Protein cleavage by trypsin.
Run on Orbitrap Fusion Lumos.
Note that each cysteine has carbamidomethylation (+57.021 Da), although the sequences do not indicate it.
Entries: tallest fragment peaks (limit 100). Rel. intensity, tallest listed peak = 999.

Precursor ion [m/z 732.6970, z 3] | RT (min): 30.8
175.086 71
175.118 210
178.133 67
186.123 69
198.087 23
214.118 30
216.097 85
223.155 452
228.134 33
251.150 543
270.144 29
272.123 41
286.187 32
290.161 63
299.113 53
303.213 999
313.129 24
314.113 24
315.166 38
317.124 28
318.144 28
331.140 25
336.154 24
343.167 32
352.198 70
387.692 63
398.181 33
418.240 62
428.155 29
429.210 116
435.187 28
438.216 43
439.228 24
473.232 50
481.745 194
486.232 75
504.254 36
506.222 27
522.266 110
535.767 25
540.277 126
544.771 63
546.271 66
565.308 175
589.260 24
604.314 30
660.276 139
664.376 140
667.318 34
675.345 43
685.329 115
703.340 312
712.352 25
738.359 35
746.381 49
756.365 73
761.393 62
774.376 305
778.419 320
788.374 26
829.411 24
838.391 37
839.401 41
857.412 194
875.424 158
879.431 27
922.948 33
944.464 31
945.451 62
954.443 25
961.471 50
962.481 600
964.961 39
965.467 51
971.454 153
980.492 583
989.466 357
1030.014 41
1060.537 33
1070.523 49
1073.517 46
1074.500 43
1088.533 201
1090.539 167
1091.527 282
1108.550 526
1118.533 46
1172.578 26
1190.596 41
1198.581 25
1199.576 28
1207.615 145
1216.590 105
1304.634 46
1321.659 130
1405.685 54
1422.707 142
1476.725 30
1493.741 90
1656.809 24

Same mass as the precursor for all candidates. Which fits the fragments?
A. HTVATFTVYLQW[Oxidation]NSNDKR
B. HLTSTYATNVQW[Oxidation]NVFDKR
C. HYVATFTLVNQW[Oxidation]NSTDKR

Answer B: HLTSTYATNVQW[Oxidation]NVFDKR.

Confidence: 90%
Matched peaks: 175.12 is y1+; 303.21 is y2+; 418.24 is y3+; 565.31 is y4+; 664.38 is y5+; 778.42 is y6+; 980.49 is y7+; 1108.55 is y8+; 1207.62 is y9+; 604.31 is y9++; 1321.66 is y10+; 1422.71 is y11+; 1493.74 is y12+; 1656.81 is y13+; 879.43 is y14++; 922.95 is y15++; 1030.01 is y17++; 251.15 is b2+; 352.20 is b3+; 439.23 is b4+; 540.28 is b5+; 703.34 is b6+; 774.38 is b7+; 387.69 is b7++; 875.42 is b8+; 438.22 is b8++; 989.47 is b9+; 1088.53 is b10+; 544.77 is b10++; 1216.59 is b11+; 286.19 is y2-NH3+; 761.39 is y6-NH3+; 962.48 is y7-H2O+; 481.75 is y7-H2O++; 1090.54 is y8-H2O+; 1091.53 is y8-NH3+; 546.27 is y8-NH3++; 1190.60 is y9-NH3+; 1304.63 is y10-NH3+; 1405.69 is y11-NH3+; 1476.73 is y12-NH3+; 964.96 is y16-NH3++; 522.27 is b5-H2O+; 685.33 is b6-H2O+; 343.17 is b6-H2O++; 756.37 is b7-H2O+; 857.41 is b8-H2O+; 429.21 is b8-H2O++; 971.45 is b9-H2O+; 486.23 is b9-H2O++; 1070.52 is b10-H2O+; 535.77 is b10-H2O++; 1198.58 is b11-H2O+; 1199.58 is b11-NH3+; 223.16 is a2+; 675.35 is a6+; 746.38 is a7+; 961.47 is a9+; 1060.54 is a10+; 186.12 is int(NV-CO); 198.09 is int(TN-H2O); 214.12 is int(NV); 216.10 is int(TN); 228.13 is int(VQ); 315.17 is int(TNV); 317.12 is int(W[Oxidation]N); 318.14 is int(TYA-H2O); 331.14 is int(QW[Oxidation]); 336.15 is int(TYA); 965.47 is y16-NH3++ iso1